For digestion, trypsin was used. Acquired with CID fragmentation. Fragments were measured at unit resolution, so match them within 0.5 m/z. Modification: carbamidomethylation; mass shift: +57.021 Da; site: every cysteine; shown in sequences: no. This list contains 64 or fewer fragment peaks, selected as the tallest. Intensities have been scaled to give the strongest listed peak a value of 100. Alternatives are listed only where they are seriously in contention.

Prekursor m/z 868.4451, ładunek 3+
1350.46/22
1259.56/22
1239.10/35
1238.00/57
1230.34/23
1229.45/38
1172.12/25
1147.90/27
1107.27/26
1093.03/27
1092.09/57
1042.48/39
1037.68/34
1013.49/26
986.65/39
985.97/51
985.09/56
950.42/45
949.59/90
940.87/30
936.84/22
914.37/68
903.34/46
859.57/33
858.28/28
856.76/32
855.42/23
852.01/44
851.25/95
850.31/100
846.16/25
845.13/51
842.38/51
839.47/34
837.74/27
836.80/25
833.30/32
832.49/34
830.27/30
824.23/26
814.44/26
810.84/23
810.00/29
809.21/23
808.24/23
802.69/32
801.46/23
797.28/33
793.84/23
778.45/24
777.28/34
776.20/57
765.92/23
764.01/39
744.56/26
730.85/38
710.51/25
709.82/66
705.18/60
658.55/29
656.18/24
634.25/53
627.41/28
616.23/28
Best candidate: VVPNAGHSAN[+0.9840]EPGIAAELVAANEMLK
Assignment confidence: 45%
Close rivals: VVPN[+0.9840]AGHSANEPGIAAELVAANEMLK (25%); VVPNAGHSANEPGIAAELVAANEMLK selected as M+1 (10%); none of these (20%)
Observed mass: 2602.313 Da
Peaks accounted for, assuming the first: 616.23 b13(2+) or y5-H2O; 634.25 y5; 705.18 y6; 764.01 y15(2+); 776.20 y7; 777.28 y7+i; 808.24 b17(2+); 858.28 y8-NH3; 914.37 b19(2+); 940.87 b20-H2O(2+); 1042.48 b22(2+); 1107.27 b23(2+); 1229.45 b25(2+); 1259.56 y12